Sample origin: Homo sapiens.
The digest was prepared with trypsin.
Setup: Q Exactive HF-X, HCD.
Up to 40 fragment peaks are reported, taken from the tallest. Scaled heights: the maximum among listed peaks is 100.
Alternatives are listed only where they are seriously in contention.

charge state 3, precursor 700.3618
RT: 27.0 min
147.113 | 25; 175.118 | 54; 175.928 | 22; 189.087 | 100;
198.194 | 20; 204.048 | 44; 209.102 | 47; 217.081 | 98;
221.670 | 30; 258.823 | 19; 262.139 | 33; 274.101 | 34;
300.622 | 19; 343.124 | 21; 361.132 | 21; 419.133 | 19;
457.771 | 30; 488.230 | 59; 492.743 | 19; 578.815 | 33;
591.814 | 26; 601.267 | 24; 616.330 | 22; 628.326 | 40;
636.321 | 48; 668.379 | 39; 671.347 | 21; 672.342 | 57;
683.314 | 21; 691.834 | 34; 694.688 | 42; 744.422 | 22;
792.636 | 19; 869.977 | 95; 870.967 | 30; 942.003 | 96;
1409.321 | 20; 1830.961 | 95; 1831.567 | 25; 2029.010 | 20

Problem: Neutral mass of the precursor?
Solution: 2098.064 Da = 3 × (m/z − 1.00728).

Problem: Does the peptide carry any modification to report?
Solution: None.

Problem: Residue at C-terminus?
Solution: Lysine, K.

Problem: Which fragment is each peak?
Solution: y1+ (147.113), a2+ (189.087), b2+ (217.081), y2+ (262.139), b3+ (274.101), b4-H2O+ (343.124), b4+ (361.132), y8++ (457.771), y4+ (488.230), y5+ (616.330), y18+++ (671.347), p-NH3+++ (694.688), y6+ (744.422), y15++ (869.977), y17++ (942.003)

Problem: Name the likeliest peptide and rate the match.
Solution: SEGSPSQRLENAVKKPEDK
Confidence in the match: near certain
Alternatives: none